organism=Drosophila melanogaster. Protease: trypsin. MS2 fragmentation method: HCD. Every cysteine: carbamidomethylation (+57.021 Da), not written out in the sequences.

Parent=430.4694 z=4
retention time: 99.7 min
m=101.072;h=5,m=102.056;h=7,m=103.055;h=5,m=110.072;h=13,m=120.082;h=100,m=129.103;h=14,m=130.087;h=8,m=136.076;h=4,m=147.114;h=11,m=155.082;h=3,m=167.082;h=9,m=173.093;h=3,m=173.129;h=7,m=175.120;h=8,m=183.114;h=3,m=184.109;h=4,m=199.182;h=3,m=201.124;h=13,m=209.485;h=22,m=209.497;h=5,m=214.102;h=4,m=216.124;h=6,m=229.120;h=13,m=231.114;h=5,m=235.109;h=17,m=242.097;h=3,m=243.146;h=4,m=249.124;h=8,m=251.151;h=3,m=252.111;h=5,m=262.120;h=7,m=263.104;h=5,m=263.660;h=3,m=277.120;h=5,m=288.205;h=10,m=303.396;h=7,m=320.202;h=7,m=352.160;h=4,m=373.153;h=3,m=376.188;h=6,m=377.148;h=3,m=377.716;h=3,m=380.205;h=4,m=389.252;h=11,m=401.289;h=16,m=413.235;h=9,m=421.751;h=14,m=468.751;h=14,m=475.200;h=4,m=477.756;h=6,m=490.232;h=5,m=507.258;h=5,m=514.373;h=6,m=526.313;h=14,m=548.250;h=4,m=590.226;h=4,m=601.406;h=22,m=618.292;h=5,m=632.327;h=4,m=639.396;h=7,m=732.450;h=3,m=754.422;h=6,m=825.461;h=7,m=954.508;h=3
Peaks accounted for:
y1 +K	147.114
y3 +NK	389.252
y4 +H	526.313
y4²⁺	263.660
y5 +I	639.396
y5²⁺	320.202
y6 +D	754.422
y6²⁺	377.716
y7 +A	825.461
y7²⁺	413.235
y8 +E	954.508
y8²⁺	477.756
b2 +ID	229.120
b3 +F	376.188
b4 +N	490.232
b5 +Q	618.292
y1-H2O	129.103
y1-NH3	130.087
y8-H2O²⁺	468.751
a2	201.124
internal-DF-CO	235.109
internal-NK	243.146
internal-FE-CO	249.124
internal-IH	251.151
internal-HN	252.111
internal-FN	262.120
internal-DF	263.104
internal-FE	277.120
internal-DFN	377.148
internal-HNK	380.205
immonium Q	101.072
immonium E	102.056
immonium H	110.072
immonium F	120.082
Possible identities:
1. IDFNQFEADIHNKK - almost certain
Modifications: none
Error: +3.5 ppm
Intensity explained: 63%
Bond coverage: 11 of 13
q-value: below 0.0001
Protein match: NADH dehydrogenase [ubiquinone] 1 alpha subcomplex subunit 10, mitochondrial (ND-42, P91929)
Position in protein: 307-320
Species: Drosophila melanogaster
Neutral mass: 1717.848 Da
Residues whose order the peaks leave open: I1-D2, N12-K13